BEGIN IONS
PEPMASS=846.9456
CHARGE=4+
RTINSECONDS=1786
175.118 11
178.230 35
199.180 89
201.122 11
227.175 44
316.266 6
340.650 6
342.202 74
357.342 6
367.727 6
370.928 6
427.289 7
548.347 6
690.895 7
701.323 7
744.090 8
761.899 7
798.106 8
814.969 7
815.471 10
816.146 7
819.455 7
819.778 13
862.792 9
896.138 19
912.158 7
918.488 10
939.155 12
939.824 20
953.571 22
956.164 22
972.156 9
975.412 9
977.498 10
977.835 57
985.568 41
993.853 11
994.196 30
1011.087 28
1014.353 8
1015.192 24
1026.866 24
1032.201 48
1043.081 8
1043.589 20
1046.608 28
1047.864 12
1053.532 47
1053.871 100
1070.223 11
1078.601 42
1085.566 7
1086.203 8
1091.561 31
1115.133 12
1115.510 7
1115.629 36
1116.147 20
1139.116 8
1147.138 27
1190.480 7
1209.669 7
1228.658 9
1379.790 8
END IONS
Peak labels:
175.118: y1
199.180: a2
227.175: b2
342.202: b3
814.969: y13²⁺
815.471: y13²⁺ iso1
896.138: y23³⁺
939.155: y24³⁺
953.571: y17-CH4SO²⁺
977.498: y25³⁺
985.568: y17²⁺
1011.087: y18-CH4SO²⁺
1015.192: y26³⁺
1043.081: y18²⁺
1043.589: y18²⁺ iso1
1046.608: y19-CH4SO²⁺
1053.532: y27³⁺
1053.871: y27³⁺ iso1
1078.601: y19²⁺
1115.133: y20-CH4SO²⁺
1147.138: y20²⁺
1228.658: y21²⁺
Best match: LLDIDETEYHADGGKVPIKWM[Oxidation]ALESILRR (90%)
Precursor mass error: -0.4 ppm
Cleavages seen: 12 of 28
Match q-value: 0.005
Taxon: Homo sapiens
Neutral mass: 3383.753 Da
Stretches of unproven order: T7-E8, G13-V16, P17-R28

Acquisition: The sample was obtained from Homo sapiens. Proteins were proteolysed with trypsin. Instrument: Orbitrap Fusion (fragmentation by HCD).